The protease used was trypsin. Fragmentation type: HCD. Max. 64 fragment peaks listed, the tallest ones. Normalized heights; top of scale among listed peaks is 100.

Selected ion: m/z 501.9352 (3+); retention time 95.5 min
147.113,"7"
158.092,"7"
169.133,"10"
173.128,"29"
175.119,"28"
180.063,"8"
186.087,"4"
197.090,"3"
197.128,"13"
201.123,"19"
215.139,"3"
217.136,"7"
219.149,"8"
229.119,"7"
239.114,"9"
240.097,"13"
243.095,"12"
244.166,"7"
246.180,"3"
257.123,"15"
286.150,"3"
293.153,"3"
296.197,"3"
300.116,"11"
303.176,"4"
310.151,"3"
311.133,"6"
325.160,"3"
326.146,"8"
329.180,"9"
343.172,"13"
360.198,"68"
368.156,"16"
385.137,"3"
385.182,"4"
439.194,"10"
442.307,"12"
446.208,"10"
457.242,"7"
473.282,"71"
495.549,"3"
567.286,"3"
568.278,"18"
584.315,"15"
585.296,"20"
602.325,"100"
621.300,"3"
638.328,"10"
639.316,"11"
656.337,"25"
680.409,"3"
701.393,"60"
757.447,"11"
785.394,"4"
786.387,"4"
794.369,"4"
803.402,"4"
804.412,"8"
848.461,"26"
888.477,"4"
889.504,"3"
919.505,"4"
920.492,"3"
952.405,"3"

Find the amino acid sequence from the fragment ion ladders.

For the precursor at m/z 501.9352 in charge state 3+, the neutral mass is 1502.784 Da.

y ladder as read from the C-terminus, with water plus a proton (19.018) as the base:
y1 175.119: +156.101 = R
y2 303.176: +128.057 = Q
y3 360.198: +57.022 = G
y4 473.282: +113.084 = L/I
y5 602.325: +129.043 = E
y6 701.393: +99.068 = V
y7 848.461: +147.068 = F
y8 919.505: +71.044 = A
Delta mass, final y ion to intact peptide (MH+): 584.29 = a stretch of undetermined residues

In the b series, reading runs from the N-terminus and begins at a proton (1.007):
b2 201.123: +200.116 = tentatively L/I + S, or T + V, order unknown
b3 329.180: +128.057 = Q
b4 457.242: +128.062 = Q
b5 585.296: +128.054 = Q
b6 656.337: +71.041 = A
b7 803.402: +147.065 = F

Sequence with mass gaps: [200.116]QQQAFVELGQR. Any L could be I.

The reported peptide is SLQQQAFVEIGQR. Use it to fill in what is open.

200.116 Da is SL, whose residues add up to 200.116.
The peptide's calculated mass is 1502.784 Da.

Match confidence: very high
What each peak is: 175.119 y1, 303.176 y2, 360.198 y3, 473.282 y4, 602.325 y5, 701.393 y6, 848.461 y7, 919.505 y8, 201.123 b2, 329.180 b3, 457.242 b4, 585.296 b5, 656.337 b6, 803.402 b7, 158.092 y1-NH3, 286.150 y2-NH3, 343.172 y3-NH3, 584.315 y5-H2O, 293.153 y5-NH3^2, 567.286 b5-H2O, 568.278 b5-NH3, 638.328 b6-H2O, 639.316 b6-NH3, 785.394 b7-H2O, 173.128 a2, 186.087 internal GQ, 229.119 internal VE, 257.123 internal QQ, 385.182 internal QQQ